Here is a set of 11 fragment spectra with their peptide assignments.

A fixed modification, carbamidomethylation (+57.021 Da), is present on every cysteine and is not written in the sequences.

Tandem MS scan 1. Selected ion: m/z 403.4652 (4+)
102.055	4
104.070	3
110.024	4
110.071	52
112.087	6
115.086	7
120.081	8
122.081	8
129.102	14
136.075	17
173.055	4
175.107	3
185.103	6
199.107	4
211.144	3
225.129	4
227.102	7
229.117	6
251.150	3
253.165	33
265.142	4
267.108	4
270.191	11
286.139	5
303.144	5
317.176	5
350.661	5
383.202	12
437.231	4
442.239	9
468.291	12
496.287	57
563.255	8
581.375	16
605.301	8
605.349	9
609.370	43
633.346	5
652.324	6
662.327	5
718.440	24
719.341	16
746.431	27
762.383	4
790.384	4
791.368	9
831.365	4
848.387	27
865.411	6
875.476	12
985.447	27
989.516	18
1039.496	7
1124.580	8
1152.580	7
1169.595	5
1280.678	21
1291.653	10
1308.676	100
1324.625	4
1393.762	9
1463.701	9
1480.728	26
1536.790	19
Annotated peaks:
m/z 102.055: Imm-E
m/z 110.071: Imm-H
m/z 112.087: Imm-R-NH3
m/z 136.075: Imm-Y
m/z 173.055: y2-NH3
m/z 199.107: internal-PE-CO
m/z 227.102: internal-PE
m/z 251.150: internal-IH
m/z 253.165: b2-NH3
m/z 267.108: internal-HE
m/z 270.191: b2
m/z 286.139: y3-NH3
m/z 383.202: internal-RPE
m/z 442.239: y4-NH3
m/z 468.291: a4
m/z 496.287: b4
m/z 563.255: internal-ENYR
m/z 581.375: a5
m/z 605.301: y5-NH3
m/z 609.370: b5
m/z 662.327: y11-H2O++
m/z 719.341: y6-NH3
m/z 746.431: b6
m/z 848.387: y7-NH3
m/z 865.411: y7
m/z 875.476: b7
m/z 985.447: y8-NH3
m/z 989.516: b8
m/z 1124.580: a9
m/z 1152.580: b9
m/z 1280.678: a10
m/z 1291.653: b10-NH3
m/z 1308.676: b10
m/z 1324.625: y11-NH3
m/z 1480.728: y12-NH3
Putative peptide: IRPEIHENYRING
Confidence in the match: 99%

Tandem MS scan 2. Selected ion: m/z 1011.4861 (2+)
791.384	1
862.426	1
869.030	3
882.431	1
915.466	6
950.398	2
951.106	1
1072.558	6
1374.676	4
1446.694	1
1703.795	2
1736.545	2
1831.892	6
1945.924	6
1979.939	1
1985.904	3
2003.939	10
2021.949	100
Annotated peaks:
m/z 791.384: y7
m/z 862.426: y8
m/z 882.431: y17++
m/z 950.398: b9
m/z 1072.558: y10
m/z 1374.676: y13
m/z 1446.694: b14
m/z 1703.795: b16
m/z 1831.892: b17
m/z 2021.949: prec
Putative peptide: (ac)-SESSSKSSQPLASKQEKDG
Confidence in the match: 90%

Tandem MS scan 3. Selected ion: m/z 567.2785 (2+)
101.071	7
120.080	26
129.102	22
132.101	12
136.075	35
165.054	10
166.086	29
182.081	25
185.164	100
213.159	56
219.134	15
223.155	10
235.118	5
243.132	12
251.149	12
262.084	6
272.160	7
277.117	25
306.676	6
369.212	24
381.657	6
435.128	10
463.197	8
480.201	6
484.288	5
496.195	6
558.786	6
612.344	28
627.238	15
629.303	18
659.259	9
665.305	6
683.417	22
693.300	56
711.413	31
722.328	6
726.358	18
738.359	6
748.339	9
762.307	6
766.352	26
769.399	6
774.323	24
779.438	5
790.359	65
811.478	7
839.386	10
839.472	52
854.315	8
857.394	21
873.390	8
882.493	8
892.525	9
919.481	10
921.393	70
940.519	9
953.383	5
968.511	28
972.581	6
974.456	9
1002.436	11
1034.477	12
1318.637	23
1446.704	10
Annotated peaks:
m/z 132.101: y1
m/z 136.075: Imm-Y
m/z 185.164: a2
m/z 213.159: b2
m/z 480.201: internal-MPHN
m/z 496.195: internal-PHNM(ox)
m/z 629.303: y5-CH4SO
m/z 659.259: internal-PHNM(ox)Y
m/z 693.300: y5
m/z 726.358: y6-CH4SO
m/z 790.359: y6
m/z 839.386: b7
m/z 857.394: y7-CH4SO
m/z 921.393: y7
m/z 1034.477: y8
Putative peptide: VIMPHNM(ox)YL
Confidence in the match: 99%

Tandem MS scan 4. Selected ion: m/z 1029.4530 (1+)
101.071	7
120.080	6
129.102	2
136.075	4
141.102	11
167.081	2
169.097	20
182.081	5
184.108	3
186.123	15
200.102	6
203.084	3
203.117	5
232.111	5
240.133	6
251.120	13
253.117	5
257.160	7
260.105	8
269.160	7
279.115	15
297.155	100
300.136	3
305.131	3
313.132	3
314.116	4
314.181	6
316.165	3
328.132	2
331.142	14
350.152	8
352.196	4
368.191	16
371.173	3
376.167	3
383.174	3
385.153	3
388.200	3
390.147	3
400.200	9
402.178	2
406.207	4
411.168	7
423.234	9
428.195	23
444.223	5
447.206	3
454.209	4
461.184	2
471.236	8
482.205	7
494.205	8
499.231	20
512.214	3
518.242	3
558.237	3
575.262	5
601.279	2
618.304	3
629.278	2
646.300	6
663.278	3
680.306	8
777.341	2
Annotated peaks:
m/z 101.071: Imm-Q
m/z 120.080: Imm-F
m/z 136.075: Imm-Y
m/z 182.081: y1
m/z 251.120: a2
m/z 253.117: y2
m/z 279.115: b2
m/z 350.152: b3
m/z 447.206: b4
m/z 494.205: y4-H2O
m/z 512.214: y4
m/z 518.242: b5
m/z 618.304: a6
m/z 629.278: b6-NH3
m/z 646.300: b6
m/z 663.278: y6-NH3
m/z 680.306: y6
m/z 777.341: b7
Putative peptide: FMAPAQMAY
Confidence in the match: 99%

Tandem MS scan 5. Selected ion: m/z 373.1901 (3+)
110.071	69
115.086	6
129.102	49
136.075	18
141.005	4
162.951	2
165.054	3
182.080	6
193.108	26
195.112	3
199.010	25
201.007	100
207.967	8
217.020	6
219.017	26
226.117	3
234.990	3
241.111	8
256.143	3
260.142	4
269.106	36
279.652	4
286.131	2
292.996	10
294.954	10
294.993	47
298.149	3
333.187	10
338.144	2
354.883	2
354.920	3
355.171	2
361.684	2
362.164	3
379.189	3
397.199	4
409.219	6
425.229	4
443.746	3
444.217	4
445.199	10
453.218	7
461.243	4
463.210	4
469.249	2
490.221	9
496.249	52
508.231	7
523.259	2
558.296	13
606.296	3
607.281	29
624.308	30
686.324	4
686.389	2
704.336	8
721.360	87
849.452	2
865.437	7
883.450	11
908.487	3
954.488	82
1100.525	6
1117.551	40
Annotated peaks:
m/z 110.071: Imm-H
m/z 136.075: Imm-Y
m/z 182.080: y1
m/z 241.111: a2
m/z 269.106: b2
m/z 355.171: b6++
m/z 379.189: b3-H2O
m/z 397.199: b3
m/z 409.219: y3
m/z 425.229: y7++
m/z 469.249: internal-PQSR
m/z 496.249: y4
m/z 606.296: y5-H2O
m/z 607.281: y5-NH3
m/z 624.308: y5
m/z 704.336: y6-NH3
m/z 721.360: y6
m/z 849.452: y7
m/z 865.437: b7
m/z 1117.551: prec
Putative peptide: HMKPQSRAY
Confidence in the match: 99%

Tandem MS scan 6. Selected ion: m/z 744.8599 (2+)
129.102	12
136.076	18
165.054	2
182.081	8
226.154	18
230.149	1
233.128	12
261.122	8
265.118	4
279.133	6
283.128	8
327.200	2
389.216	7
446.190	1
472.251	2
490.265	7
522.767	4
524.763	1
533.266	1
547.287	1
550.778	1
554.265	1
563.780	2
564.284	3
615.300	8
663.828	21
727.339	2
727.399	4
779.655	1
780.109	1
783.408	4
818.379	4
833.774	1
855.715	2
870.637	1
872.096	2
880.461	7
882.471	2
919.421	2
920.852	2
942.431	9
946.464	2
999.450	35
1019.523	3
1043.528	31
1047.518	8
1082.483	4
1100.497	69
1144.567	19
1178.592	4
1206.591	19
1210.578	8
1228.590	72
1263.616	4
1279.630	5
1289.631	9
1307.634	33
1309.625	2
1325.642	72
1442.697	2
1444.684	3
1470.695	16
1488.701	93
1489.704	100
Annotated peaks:
m/z 136.076: Imm-Y
m/z 182.081: y1
m/z 226.154: internal-PK
m/z 230.149: internal-KT
m/z 233.128: a2
m/z 261.122: b2
m/z 265.118: y2-H2O
m/z 283.128: y2
m/z 327.200: internal-PKT
m/z 389.216: b3
m/z 446.190: y3
m/z 472.251: b4-H2O
m/z 490.265: b4
m/z 547.287: b5
m/z 783.408: b7-NH3
m/z 942.431: y8
m/z 999.450: y9
m/z 1043.528: b10
m/z 1082.483: y10-H2O
m/z 1100.497: y10
m/z 1178.592: a11
m/z 1206.591: b11
m/z 1210.578: y11-H2O
m/z 1228.590: y11
m/z 1289.631: b12-H2O
m/z 1307.634: b12
m/z 1325.642: y12
m/z 1488.701: prec
m/z 1489.704: prec iso1
Putative peptide: YPKTGPRAGDYTY
Confidence in the match: 99%

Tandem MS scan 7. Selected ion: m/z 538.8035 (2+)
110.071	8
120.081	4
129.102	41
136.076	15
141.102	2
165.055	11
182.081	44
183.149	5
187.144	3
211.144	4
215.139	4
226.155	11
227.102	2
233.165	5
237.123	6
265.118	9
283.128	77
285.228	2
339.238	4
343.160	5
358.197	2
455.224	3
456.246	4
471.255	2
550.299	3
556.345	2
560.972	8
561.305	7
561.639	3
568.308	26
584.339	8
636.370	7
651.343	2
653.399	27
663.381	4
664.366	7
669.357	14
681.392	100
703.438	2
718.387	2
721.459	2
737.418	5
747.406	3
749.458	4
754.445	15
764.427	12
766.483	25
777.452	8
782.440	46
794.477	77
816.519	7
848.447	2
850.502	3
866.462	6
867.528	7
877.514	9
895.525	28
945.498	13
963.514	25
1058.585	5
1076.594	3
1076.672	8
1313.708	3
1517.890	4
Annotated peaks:
m/z 136.076: Imm-Y
m/z 182.081: y1
m/z 183.149: a2
m/z 187.144: internal-IT-CO
m/z 211.144: b2
m/z 215.139: internal-IT
m/z 226.155: internal-PK
m/z 265.118: y2-H2O
m/z 283.128: y2
m/z 339.238: b3
m/z 343.160: internal-NDL
m/z 455.224: internal-PKND
m/z 456.246: internal-NDLI
m/z 471.255: internal-KNDL
m/z 550.299: b5-H2O
m/z 568.308: b5
m/z 653.399: a6
m/z 663.381: b6-H2O
m/z 664.366: b6-NH3
m/z 681.392: b6
m/z 766.483: a7
m/z 777.452: b7-NH3
m/z 794.477: b7
m/z 848.447: y7-H2O
m/z 866.462: y7
m/z 867.528: a8
m/z 877.514: b8-H2O
m/z 895.525: b8
m/z 945.498: y8-H2O
m/z 963.514: y8
m/z 1076.594: prec
Putative peptide: LPKNDLITY
Confidence in the match: 99%

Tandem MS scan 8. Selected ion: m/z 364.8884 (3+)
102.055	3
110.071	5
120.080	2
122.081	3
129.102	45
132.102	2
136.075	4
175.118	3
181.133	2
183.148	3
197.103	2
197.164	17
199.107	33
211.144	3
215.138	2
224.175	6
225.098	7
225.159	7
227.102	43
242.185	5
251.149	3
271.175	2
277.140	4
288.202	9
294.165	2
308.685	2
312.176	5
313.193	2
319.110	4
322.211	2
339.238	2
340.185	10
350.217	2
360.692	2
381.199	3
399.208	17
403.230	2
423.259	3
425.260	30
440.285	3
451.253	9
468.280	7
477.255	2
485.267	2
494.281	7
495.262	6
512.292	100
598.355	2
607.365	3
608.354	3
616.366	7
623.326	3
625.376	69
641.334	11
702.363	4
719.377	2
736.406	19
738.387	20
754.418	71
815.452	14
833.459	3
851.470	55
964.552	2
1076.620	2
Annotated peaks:
m/z 102.055: Imm-E
m/z 110.071: Imm-H
m/z 132.102: y1
m/z 183.148: internal-LP-CO
m/z 197.103: internal-SH-CO
m/z 199.107: internal-PE-CO
m/z 211.144: internal-LP
m/z 224.175: b2-H2O
m/z 225.098: internal-SH
m/z 225.159: b2-NH3
m/z 227.102: internal-PE
m/z 242.185: b2
m/z 271.175: y2-NH3
m/z 288.202: y2
m/z 294.165: internal-HR
m/z 313.193: y5++
m/z 322.211: b3-NH3
m/z 339.238: b3
m/z 340.185: internal-LPE
m/z 381.199: internal-SHR
m/z 403.230: b7++
m/z 425.260: y3
m/z 440.285: a4
m/z 451.253: b4-NH3
m/z 468.280: b4
m/z 494.281: y4-H2O
m/z 495.262: y4-NH3
m/z 512.292: y4
m/z 607.365: y5-H2O
m/z 608.354: y5-NH3
m/z 625.376: y5
m/z 736.406: y6-H2O
m/z 754.418: y6
m/z 833.459: y7-H2O
m/z 851.470: y7
m/z 964.552: y8
Putative peptide: KLPEISHRL
Confidence in the match: 99%

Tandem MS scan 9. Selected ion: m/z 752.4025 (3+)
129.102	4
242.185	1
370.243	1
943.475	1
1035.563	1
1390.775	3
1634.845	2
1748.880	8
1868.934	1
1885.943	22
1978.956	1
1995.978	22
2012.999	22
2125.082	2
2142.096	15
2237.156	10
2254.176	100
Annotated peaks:
m/z 242.185: b2
m/z 370.243: b3
m/z 943.475: y15++
m/z 1035.563: y8
m/z 1390.775: y11
m/z 1634.845: y13
m/z 1748.880: y14
m/z 1885.943: y15
m/z 1995.978: y16-H2O
m/z 2125.082: y17-NH3
m/z 2142.096: y17
Putative peptide: IKQHNEDILEYKRRNGLE
Confidence in the match: 90%

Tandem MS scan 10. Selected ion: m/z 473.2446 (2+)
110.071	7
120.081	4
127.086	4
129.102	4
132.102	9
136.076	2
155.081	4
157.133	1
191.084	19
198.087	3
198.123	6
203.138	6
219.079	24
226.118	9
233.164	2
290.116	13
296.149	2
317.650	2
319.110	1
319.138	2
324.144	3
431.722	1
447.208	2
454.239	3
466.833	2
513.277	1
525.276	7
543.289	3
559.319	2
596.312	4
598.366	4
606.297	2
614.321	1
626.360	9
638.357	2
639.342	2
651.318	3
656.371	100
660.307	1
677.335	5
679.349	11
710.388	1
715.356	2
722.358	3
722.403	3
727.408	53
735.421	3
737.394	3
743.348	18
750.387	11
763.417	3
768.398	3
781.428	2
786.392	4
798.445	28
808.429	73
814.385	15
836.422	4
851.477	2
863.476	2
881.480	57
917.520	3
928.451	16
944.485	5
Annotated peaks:
m/z 132.102: y1
m/z 155.081: b2-CH4SO
m/z 191.084: a2
m/z 203.138: y2
m/z 219.079: b2
m/z 226.118: b3-CH4SO
m/z 290.116: b3
m/z 454.239: internal-PRAE
m/z 525.276: internal-PRAEA
m/z 559.319: y5
m/z 638.357: y6-H2O
m/z 639.342: y6-NH3
m/z 656.371: y6
m/z 679.349: b7-CH4SO
m/z 710.388: y7-NH3
m/z 715.356: a7
m/z 727.408: y7
m/z 743.348: b7
m/z 750.387: b8-CH4SO
m/z 786.392: a8
m/z 798.445: y8
m/z 814.385: b8
Putative peptide: M(ox)AAPRAEAL
Confidence in the match: 99%

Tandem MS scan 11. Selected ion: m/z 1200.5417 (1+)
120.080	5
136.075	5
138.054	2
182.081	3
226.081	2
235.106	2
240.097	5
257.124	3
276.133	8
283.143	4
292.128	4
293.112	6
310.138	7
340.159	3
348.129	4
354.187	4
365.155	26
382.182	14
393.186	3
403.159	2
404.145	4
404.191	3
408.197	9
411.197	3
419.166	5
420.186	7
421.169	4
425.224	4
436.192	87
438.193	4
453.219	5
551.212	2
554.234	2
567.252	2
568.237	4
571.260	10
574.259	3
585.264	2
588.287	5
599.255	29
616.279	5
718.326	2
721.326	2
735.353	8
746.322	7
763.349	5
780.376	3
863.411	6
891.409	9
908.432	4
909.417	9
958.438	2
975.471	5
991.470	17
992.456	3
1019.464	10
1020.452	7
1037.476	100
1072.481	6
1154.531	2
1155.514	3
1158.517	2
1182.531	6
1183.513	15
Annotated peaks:
m/z 120.080: Imm-F
m/z 136.075: Imm-Y
m/z 182.081: y1
m/z 226.081: b2
m/z 235.106: internal-AY
m/z 257.124: internal-QQ
m/z 276.133: internal-FQ
m/z 292.128: y2-H2O
m/z 310.138: y2
m/z 354.187: a3
m/z 382.182: b3
m/z 404.191: internal-FQQ
m/z 420.186: y3-H2O
m/z 425.224: a4
m/z 436.192: b4-NH3
m/z 438.193: y3
m/z 453.219: b4
m/z 567.252: y4-H2O
m/z 568.237: y4-NH3
m/z 585.264: y4
m/z 588.287: a5
m/z 599.255: b5-NH3
m/z 616.279: b5
m/z 735.353: a6
m/z 746.322: b6-NH3
m/z 763.349: b6
m/z 863.411: a7
m/z 891.409: b7
m/z 958.438: y7-NH3
m/z 975.471: y7
m/z 991.470: a8
m/z 1019.464: b8
m/z 1072.481: y8-NH3
m/z 1182.531: prec-H2O
m/z 1183.513: prec-NH3
Putative peptide: (pyro)-QNRAYFQQY
Confidence in the match: 99%

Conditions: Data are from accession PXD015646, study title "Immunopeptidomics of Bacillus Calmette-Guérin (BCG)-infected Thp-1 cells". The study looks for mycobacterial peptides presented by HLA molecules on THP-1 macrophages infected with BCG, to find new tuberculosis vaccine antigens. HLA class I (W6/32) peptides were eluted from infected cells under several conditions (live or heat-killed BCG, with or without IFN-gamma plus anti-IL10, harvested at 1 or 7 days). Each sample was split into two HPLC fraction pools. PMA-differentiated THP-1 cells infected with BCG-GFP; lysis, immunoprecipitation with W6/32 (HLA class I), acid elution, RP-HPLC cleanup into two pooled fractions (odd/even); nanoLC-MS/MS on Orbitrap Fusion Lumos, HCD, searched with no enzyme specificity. No protease step here; the peptides were measured undigested. Instrument for these spectra: Orbitrap Fusion Lumos.